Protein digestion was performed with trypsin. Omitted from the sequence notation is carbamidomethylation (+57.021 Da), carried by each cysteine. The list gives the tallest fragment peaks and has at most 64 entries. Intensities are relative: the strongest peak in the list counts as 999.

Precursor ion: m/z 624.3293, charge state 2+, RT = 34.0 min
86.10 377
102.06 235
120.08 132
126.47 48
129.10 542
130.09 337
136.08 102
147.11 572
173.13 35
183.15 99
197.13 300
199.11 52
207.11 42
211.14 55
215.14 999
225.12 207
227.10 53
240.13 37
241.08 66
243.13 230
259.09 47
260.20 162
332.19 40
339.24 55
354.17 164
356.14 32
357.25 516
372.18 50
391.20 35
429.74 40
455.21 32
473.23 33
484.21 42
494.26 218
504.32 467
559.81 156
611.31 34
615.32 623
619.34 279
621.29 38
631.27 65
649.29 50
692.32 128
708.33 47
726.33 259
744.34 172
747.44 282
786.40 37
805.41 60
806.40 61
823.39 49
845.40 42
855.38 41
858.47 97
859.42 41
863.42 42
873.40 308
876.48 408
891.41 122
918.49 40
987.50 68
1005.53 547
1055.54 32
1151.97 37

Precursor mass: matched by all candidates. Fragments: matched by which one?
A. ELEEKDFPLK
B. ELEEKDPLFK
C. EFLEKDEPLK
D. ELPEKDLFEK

Chosen: A (ELEEKDFPLK). Matching the b and y ions to the spectrum gives 13 for A, 10 for B, 7 for C and 4 for D.

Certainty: 0.99
Assignments: 147.11 is y_1+, 260.20 is y_2+, 357.25 is y_3+, 504.32 is y_4+, 619.34 is y_5+, 747.44 is y_6+, 876.48 is y_7+, 1005.53 is y_8+, 559.81 is y_9++, 243.13 is b_2+, 372.18 is b_3+, 744.34 is b_6+, 891.41 is b_7+, 129.10 is y_1-H2O+, 130.09 is y_1-NH3+, 339.24 is y_3-H2O+, 858.47 is y_7-H2O+, 429.74 is y_7-H2O++, 494.26 is y_8-H2O++, 225.12 is b_2-H2O+, 354.17 is b_3-H2O+, 611.31 is b_5-H2O+, 726.33 is b_6-H2O+, 873.40 is b_7-H2O+, 102.06 is a_1+, 215.14 is a_2+, 615.32 is p-H2O++, 183.15 is internal PL-CO, 211.14 is internal PL, 241.08 is internal EE-H2O, 259.09 is internal EE, 86.10 is immonium L/I, 120.08 is immonium F